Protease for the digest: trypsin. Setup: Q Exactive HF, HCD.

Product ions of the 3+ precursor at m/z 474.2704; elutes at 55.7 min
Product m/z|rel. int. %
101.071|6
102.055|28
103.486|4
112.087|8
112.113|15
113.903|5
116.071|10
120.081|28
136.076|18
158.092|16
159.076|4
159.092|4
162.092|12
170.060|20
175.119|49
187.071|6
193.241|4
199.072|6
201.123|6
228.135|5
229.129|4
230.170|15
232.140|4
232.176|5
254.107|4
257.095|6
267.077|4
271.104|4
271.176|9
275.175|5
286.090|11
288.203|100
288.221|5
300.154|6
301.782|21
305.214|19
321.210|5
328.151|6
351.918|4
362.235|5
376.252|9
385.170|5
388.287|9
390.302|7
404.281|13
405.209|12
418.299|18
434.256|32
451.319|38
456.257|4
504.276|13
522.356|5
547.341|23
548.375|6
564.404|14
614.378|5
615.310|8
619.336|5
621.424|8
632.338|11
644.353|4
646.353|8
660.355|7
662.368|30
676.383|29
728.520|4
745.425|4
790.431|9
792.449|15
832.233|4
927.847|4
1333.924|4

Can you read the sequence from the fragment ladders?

The 3+ precursor at m/z 474.2704 corresponds to a neutral mass of 1419.789 Da.

y series, read from the C-terminus, beginning at water plus a proton (19.018):
y1 175.119: +156.101 = R
y3 405.209: +230.090 = possibly E + T, or M + V
y4 504.276: +99.067 = V
y5 632.338: +128.062 = Q
y6 745.425: +113.087 = L/I
Going from the last y ion to the whole peptide (MH+): 675.37 = a stretch of undetermined residues

The b ions, taken from the N-terminus, build up from a proton (1.007):
b1 434.256: +433.249 = E with the terminal +304.21
b2 547.341: +113.085 = L/I
b3 676.383: +129.042 = E

These singly charged ions give only part of the sequence: (tmtpro)-ELELQV(230.090 Da)R. Mass does not tell L from I, so L stands for either.

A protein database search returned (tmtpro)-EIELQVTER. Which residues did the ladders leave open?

Gap 230.090 -> TE (230.090)
The whole peptide comes to 1419.789 Da, against 1419.789 measured.

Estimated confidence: 99%
Peak assignments: {"immonium Q": 101.071, "immonium E": 102.055, "immonium R-NH3": 112.087, "y1-NH3+": 158.092, "y1+": 175.119, "tag ion": 305.214, "y3+": 405.209, "b1+": 434.256, "y4+": 504.276, "b2+": 547.341, "y5-NH3+": 615.310, "y5+": 632.338, "b3+": 676.383, "y6+": 745.425}